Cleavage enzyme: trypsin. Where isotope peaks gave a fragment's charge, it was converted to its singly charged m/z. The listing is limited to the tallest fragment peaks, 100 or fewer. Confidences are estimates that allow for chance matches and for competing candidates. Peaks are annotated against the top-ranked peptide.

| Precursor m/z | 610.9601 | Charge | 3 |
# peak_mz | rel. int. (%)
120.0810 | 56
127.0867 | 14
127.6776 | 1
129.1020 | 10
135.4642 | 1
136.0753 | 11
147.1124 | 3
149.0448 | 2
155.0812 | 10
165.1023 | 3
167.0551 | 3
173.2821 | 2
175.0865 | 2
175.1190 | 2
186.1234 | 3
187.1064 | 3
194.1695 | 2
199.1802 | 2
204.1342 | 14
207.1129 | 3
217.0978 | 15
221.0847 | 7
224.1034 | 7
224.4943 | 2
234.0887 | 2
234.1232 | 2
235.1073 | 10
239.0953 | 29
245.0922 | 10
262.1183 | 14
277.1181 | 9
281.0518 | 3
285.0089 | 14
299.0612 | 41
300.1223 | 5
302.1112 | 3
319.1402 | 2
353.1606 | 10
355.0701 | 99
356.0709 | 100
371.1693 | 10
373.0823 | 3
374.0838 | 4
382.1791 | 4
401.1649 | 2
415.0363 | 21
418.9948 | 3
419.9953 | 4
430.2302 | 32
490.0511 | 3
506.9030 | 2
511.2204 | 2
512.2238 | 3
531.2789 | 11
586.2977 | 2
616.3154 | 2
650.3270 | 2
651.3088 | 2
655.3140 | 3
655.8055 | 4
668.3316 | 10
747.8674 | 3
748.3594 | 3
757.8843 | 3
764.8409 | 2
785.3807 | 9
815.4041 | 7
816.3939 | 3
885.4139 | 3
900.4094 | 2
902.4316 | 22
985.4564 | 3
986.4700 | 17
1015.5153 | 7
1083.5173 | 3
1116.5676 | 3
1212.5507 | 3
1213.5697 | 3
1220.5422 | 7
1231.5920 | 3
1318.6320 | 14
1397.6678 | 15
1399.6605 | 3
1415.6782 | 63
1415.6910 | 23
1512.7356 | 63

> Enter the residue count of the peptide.
17 amino acid residues.

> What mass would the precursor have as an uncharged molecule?
Multiplying (m/z − 1.00728) by 3 gives a neutral mass of 1829.858 Da.

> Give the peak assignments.
y1 +K (147.11) | y2 +G (204.13) | y4 +PE (430.23) | y5 +T (531.28) | y6 +H (668.33) | y7 +F (815.40) | y8 +S (902.43) | y9 +L (1015.52) | y10 +T (1116.57) | y11 +D (1231.59) | y12 +S (1318.63) | y13 +P (1415.68) | y14 +P (1512.74) | y15++ +G (785.38) | b2 +FN (262.12) | b3 +G (319.14) | y1-H2O (129.10) | y2-H2O (186.12) | y2-NH3 (187.11) | y6-H2O (650.33) | y6-NH3 (651.31) | y8-NH3 (885.41) | y11-H2O (1213.57) | y13-H2O (1397.67) | y14-H2O++ (747.87) | y14-NH3++ (748.36) | b2-NH3 (245.09) | b3-NH3 (302.11) | a2 (234.12) | internal GP-CO (127.09) | internal GP (155.08) | internal SF-CO (207.11) | internal SF-H2O (217.10) | internal SF (235.11) | internal PSDT (401.16) | imm. F (120.08)

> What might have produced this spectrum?
FNGPPSDTLSFHTPEGK 99%

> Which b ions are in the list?
b2 and b3.

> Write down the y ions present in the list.
y1, y2, y4, y5, y6, y7, y8, y9, y10, y11, y12, y13, y14 and y15.

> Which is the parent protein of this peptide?
Hemolin (LOC118275568, A0A9R0DWQ6, Spodoptera frugiperda), residues 893 to 909; number of other genes with the same peptide: 2.